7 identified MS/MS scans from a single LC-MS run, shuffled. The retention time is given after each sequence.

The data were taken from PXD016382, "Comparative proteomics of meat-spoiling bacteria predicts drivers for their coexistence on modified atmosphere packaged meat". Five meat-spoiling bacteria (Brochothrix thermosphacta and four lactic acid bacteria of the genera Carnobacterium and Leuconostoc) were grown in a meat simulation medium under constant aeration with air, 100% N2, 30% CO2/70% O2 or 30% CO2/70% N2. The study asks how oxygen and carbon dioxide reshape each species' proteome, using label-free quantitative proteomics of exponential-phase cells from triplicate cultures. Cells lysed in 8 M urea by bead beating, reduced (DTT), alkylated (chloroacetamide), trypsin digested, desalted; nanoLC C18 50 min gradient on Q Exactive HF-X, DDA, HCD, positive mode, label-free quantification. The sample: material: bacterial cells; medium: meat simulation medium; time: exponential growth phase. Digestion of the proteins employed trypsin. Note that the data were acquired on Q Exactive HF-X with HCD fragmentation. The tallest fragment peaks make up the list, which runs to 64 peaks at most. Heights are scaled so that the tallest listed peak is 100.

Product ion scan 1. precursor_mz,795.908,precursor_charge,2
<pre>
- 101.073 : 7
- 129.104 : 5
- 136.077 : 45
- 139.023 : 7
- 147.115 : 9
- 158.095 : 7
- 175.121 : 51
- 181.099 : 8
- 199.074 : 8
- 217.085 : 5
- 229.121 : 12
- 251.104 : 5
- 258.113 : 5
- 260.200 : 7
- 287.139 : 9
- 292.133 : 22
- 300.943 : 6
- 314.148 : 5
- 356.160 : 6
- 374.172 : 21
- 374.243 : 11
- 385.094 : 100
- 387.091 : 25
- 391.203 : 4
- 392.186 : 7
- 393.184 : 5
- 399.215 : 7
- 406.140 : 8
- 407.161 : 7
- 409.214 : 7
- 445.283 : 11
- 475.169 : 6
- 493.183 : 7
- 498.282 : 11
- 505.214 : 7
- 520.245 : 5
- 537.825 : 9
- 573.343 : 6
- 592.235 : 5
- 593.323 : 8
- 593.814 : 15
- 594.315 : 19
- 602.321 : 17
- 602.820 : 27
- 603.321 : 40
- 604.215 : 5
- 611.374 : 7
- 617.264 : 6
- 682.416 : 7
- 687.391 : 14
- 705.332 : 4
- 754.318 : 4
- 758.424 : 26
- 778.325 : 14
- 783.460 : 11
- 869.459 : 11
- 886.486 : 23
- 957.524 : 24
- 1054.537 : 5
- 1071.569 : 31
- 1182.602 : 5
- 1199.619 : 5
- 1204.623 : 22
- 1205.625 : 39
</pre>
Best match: IDYQNAQANQANLK (confidence 0.99)
Peaks accounted for: 101.073 = immonium Q; 129.104 = y1-H2O; 136.077 = immonium Y; 147.115 = y1; 229.121 = b2; 260.200 = y2; 314.148 = QNA internal; 374.172 = b3-H2O; 374.243 = y3; 392.186 = b3; 407.161 = DYQ internal; 445.283 = y4; 520.245 = b4; 573.343 = y5; 617.264 = b5-NH3; 687.391 = y6; 705.332 = b6; 758.424 = y7; 869.459 = y8-NH3; 886.486 = y8; 957.524 = y9; 1054.537 = y10-NH3; 1071.569 = y10; 1182.602 = y11-NH3; 1199.619 = y11
Retention time: 33.6 min

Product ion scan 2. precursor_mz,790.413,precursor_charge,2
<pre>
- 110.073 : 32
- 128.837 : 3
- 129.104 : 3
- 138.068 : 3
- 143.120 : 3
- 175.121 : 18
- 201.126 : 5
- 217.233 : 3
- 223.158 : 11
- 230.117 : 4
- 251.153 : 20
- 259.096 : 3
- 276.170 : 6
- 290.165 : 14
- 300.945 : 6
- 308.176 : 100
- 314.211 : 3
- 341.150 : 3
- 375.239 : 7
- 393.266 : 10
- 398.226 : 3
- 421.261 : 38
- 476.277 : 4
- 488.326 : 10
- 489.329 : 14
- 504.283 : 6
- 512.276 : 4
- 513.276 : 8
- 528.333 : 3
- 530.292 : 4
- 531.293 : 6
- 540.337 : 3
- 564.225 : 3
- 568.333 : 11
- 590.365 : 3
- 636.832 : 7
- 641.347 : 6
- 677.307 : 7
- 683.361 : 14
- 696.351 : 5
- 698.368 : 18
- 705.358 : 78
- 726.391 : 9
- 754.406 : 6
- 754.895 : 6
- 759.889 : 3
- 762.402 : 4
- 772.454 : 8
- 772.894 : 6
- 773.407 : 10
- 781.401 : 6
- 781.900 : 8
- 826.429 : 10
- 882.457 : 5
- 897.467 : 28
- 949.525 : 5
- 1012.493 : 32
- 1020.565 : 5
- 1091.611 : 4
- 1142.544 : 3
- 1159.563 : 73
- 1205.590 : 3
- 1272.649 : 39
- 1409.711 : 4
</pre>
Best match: AVHLFDAQGHEVTR (confidence 0.99)
Peaks accounted for: 110.073 = immonium H; 143.120 = a2; 175.121 = y1; 201.126 = VT internal; 223.158 = HL-CO internal; 251.153 = HL internal; 276.170 = y2; 290.165 = b3-H2O; 308.176 = b3; 375.239 = y3; 393.266 = a4; 398.226 = HLF internal; 421.261 = b4; 504.283 = y4; 540.337 = a5; 568.333 = b5; 636.832 = y11 2+; 641.347 = y5; 683.361 = b6; 696.351 = y12-H2O 2+; 698.368 = y6; 705.358 = y12 2+; 754.406 = b7; 754.895 = y13 2+; 781.401 = precursor-H2O 2+; 781.900 = precursor-NH3 2+; 826.429 = y7; 882.457 = b8; 897.467 = y8; 1012.493 = y9; 1142.544 = y10-NH3; 1159.563 = y10; 1205.590 = b11; 1272.649 = y11; 1409.711 = y12
Retention time: 36.4 min

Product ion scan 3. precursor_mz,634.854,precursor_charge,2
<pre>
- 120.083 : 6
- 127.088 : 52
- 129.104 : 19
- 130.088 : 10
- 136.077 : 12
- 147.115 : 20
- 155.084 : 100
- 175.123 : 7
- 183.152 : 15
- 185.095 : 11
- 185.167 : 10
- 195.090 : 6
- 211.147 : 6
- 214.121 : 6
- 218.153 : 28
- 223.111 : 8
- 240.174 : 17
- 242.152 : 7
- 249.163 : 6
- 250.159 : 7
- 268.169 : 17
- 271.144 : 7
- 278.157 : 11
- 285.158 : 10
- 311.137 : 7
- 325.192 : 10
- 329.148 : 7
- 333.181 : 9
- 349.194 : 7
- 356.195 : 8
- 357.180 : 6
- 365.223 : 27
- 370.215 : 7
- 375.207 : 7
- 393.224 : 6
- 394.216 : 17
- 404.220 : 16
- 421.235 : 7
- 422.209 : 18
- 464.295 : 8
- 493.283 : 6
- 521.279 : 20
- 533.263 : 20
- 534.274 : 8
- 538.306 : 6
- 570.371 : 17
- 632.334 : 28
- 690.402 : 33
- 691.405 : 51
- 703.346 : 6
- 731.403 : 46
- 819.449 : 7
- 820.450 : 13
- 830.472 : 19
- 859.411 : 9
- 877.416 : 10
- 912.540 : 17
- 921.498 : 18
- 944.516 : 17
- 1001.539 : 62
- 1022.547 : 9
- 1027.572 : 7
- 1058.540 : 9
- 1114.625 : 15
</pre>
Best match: GPIGNVVVEADAK (confidence 0.99)
Peaks accounted for: 127.088 = a2; 129.104 = y1-H2O; 130.088 = y1-NH3; 147.115 = y1; 155.084 = b2; 183.152 = PI-CO internal; 211.147 = PI internal; 214.121 = NV internal; 218.153 = y2; 240.174 = a3; 250.159 = b3-H2O; 268.169 = b3; 271.144 = GNV internal; 285.158 = IGN internal; 325.192 = b4; 333.181 = y3; 370.215 = GNVV internal; 404.220 = y4; 422.209 = b5-NH3; 521.279 = b6-NH3; 533.263 = y5; 538.306 = b6; 632.334 = y6; 731.403 = y7; 830.472 = y8; 944.516 = y9; 1001.539 = y10; 1114.625 = y11
Retention time: 42.0 min

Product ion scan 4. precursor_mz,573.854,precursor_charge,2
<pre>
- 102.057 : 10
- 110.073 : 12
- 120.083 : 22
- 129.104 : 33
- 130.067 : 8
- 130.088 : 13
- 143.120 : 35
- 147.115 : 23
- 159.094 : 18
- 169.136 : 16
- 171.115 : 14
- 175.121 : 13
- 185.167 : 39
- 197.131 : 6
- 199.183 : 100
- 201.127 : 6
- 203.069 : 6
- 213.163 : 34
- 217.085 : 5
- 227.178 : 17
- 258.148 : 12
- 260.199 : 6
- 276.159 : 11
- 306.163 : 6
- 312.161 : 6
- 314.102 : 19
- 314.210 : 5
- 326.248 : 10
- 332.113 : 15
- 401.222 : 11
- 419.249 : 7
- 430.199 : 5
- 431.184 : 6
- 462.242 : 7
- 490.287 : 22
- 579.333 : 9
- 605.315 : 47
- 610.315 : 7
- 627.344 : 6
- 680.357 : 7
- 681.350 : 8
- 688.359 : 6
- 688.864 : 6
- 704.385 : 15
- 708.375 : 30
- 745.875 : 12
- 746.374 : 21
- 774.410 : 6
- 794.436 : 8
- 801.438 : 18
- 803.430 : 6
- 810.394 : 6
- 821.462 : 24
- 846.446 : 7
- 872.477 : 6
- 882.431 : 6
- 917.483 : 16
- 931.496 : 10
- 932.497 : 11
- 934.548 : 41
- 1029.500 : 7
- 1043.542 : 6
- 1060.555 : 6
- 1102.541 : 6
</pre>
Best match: LVLIEQIYR (confidence 0.99)
Peaks accounted for: 102.057 = immonium E; 175.121 = y1; 185.167 = a2; 213.163 = b2; 326.248 = b3; 579.333 = y4; 708.375 = y5; 821.462 = y6; 934.548 = y7
Retention time: 53.9 min

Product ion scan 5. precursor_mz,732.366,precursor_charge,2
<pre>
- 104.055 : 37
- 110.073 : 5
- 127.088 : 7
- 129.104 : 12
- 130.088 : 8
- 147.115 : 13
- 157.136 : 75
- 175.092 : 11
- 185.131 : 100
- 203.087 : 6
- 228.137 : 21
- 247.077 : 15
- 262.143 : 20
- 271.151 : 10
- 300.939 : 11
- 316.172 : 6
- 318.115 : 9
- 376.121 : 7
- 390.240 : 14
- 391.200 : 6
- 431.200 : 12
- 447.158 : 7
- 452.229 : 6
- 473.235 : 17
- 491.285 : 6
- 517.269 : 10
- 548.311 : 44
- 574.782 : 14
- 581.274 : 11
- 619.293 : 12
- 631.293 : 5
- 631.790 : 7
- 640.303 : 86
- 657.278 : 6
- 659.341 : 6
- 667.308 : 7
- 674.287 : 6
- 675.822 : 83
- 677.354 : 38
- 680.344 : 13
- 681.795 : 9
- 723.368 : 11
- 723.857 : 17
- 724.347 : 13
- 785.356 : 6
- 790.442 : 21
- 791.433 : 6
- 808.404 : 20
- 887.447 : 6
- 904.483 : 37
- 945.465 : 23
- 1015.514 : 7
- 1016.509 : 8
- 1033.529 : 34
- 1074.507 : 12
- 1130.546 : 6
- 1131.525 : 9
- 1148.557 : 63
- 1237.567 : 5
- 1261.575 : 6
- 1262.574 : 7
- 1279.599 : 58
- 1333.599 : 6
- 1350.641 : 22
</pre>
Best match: IAMDENLEGTKDK (confidence 0.99)
Peaks accounted for: 104.055 = immonium M; 129.104 = y1-H2O; 130.088 = y1-NH3; 147.115 = y1; 157.136 = a2; 175.092 = AM-CO internal; 185.131 = b2; 203.087 = AM internal; 247.077 = MD internal; 262.143 = y2; 316.172 = b3; 318.115 = AMD internal; 376.121 = MDE internal; 390.240 = y3; 431.200 = b4; 447.158 = AMDE internal; 491.285 = y4; 517.269 = y9 2+; 548.311 = y5; 574.782 = y10 2+; 631.293 = y11-H2O 2+; 631.790 = y11-NH3 2+; 640.303 = y11 2+; 659.341 = y6-H2O; 667.308 = y12-NH3 2+; 674.287 = b6; 675.822 = y12 2+; 677.354 = y6; 723.857 = precursor-NH3 2+; 790.442 = y7; 904.483 = y8; 1015.514 = y9-H2O; 1016.509 = y9-NH3; 1033.529 = y9; 1130.546 = y10-H2O; 1131.525 = y10-NH3; 1148.557 = y10; 1262.574 = y11-NH3; 1279.599 = y11; 1333.599 = y12-NH3; 1350.641 = y12
Looks chimeric with: LNYEHQVENYR, charge 2, m/z 732.86; its peaks: 228.137 = b2; 391.200 = b3; 452.229 = y3; 581.274 = y4; 680.344 = y5; 808.404 = y6; 945.465 = y7; 1074.507 = y8; 1237.567 = y9
Retention time: 34.1 min

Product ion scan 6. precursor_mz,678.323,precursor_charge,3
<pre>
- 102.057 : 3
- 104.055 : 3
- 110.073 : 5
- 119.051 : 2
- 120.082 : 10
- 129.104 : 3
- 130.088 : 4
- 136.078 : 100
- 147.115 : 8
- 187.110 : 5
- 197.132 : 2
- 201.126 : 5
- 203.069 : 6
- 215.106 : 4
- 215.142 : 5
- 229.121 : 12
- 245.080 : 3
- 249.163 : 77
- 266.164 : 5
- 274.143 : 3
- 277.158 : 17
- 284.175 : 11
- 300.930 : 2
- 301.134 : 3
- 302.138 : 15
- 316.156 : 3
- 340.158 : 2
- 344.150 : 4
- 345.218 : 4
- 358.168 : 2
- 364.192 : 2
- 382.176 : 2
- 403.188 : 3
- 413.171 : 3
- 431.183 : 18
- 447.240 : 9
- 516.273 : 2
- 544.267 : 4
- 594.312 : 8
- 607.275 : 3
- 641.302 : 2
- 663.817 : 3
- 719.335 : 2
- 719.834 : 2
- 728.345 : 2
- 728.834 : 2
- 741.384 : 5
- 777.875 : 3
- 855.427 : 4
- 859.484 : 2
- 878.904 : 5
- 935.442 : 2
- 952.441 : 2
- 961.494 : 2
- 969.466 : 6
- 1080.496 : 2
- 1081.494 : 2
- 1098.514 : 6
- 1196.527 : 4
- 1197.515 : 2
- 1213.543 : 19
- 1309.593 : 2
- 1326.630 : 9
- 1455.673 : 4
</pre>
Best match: YLSDVEIDENNFFYHK (confidence 0.99)
Peaks accounted for: 102.057 = immonium E; 110.073 = immonium H; 120.082 = immonium F; 129.104 = y1-H2O; 130.088 = y1-NH3; 136.078 = immonium Y; 147.115 = y1; 187.110 = DV-CO internal; 201.126 = LS internal; 203.069 = SD internal; 215.106 = DV internal; 229.121 = VE internal; 245.080 = DE internal; 249.163 = a2; 266.164 = y2-H2O; 277.158 = b2; 284.175 = y2; 301.134 = YH internal; 302.138 = SDV internal; 316.156 = LSD internal; 344.150 = DVE internal; 358.168 = EID internal; 364.192 = b3; 431.183 = SDVE internal; 447.240 = y3; 594.312 = y4; 607.275 = y9 2+; 663.817 = y10 2+; 719.335 = y11-H2O 2+; 719.834 = y11-NH3 2+; 728.345 = y11 2+; 741.384 = y5; 777.875 = y12 2+; 855.427 = y6; 878.904 = y14 2+; 935.442 = b8; 952.441 = y7-NH3; 969.466 = y7; 1080.496 = y8-H2O; 1081.494 = y8-NH3; 1098.514 = y8; 1196.527 = y9-NH3; 1213.543 = y9; 1309.593 = y10-NH3; 1326.630 = y10; 1455.673 = y11
Retention time: 52.8 min

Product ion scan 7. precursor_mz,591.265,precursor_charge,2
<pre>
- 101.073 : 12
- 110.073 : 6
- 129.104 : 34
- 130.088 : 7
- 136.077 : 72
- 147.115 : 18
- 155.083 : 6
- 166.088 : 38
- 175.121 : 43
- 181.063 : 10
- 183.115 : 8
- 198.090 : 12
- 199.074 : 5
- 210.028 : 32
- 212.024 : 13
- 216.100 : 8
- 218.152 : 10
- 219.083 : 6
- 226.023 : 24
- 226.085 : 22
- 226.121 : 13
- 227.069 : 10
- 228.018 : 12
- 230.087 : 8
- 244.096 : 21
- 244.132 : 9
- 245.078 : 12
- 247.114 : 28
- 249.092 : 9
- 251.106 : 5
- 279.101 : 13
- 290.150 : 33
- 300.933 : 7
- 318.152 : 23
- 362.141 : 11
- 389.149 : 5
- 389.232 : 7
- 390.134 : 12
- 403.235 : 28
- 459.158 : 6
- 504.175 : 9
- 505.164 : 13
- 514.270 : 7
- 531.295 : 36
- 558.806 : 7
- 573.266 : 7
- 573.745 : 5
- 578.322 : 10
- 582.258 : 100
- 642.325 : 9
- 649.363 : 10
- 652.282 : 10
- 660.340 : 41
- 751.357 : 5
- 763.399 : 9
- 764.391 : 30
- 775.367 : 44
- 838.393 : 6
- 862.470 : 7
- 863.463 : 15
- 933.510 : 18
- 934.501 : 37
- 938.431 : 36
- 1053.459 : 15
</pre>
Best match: QDYDEQIDR (confidence 0.99)
Peaks accounted for: 101.073 = a1; 136.077 = immonium Y; 175.121 = y1; 216.100 = a2; 226.085 = b2-H2O; 227.069 = b2-NH3; 244.096 = b2; 245.078 = DE internal; 251.106 = DY-CO internal; 279.101 = DY internal; 290.150 = y2; 389.149 = b3-H2O; 390.134 = b3-NH3; 403.235 = y3; 504.175 = b4-H2O; 505.164 = b4-NH3; 514.270 = y4-NH3; 531.295 = y4; 582.258 = precursor-H2O 2+; 642.325 = y5-H2O; 660.340 = y5; 775.367 = y6; 938.431 = y7; 1053.459 = y8
Looks chimeric with: TM(+15.99)AVNAGSSSLK, charge 2, m/z 591.30; its peaks: 147.115 = y1; 249.092 = b2; 578.322 = y6; 649.363 = y7; 763.399 = y8; 862.470 = y9; 933.510 = y10
Retention time: 30.7 min